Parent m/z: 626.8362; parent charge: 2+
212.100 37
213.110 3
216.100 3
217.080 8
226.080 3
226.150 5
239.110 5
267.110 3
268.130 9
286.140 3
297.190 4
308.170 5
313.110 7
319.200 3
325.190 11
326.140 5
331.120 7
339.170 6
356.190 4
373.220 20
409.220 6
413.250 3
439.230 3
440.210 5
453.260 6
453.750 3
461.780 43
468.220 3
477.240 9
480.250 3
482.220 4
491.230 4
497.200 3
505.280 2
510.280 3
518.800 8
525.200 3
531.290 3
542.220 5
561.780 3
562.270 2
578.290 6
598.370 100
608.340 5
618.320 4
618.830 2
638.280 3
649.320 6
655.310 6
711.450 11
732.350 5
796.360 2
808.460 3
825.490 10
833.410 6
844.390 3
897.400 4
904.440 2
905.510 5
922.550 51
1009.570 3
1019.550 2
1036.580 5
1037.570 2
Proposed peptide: DTNPNIPKPTR
Probability correct: 0.99
Explained intensity: 62%
Bonds covered: 6 of 10
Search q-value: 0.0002
Protein: Carnitine O-palmitoyltransferase 1, liver isoform (Cpt1a, P32198)
Precursor neutral mass: 1251.658 Da
Specificity: one end was not made by the enzyme
Order not fixed by the main ion series: D1-T2, P7-K8, P9-R11
Peaks accounted for: y3 at 373.220 | y5 at 598.370 | y6 at 711.450 | y7 at 825.490 | y7^2 at 413.250 | y8 at 922.550 | y8^2 at 461.780 | y9 at 1036.580 | y9^2 at 518.800 | b2 at 217.080 | b3 at 331.120 | b5 at 542.220 | b6 at 655.310 | y3-17 at 356.190 | y7-17 at 808.460 | y8-17 at 905.510 | y8-17^2 at 453.260 | y9-17 at 1019.550 | y9-17^2 at 510.280 | b3-18 at 313.110 | b5-17 at 525.200 | b6-17 at 638.280 | b9-18^2 at 480.250 | parent-17^2 at 618.320 | int(NPNI) at 439.230

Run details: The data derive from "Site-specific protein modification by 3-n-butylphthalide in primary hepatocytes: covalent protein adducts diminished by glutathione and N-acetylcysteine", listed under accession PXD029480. Sampled organism(s): Rattus norvegicus. Digest: trypsin. Instrument used: Q Exactive HF-X.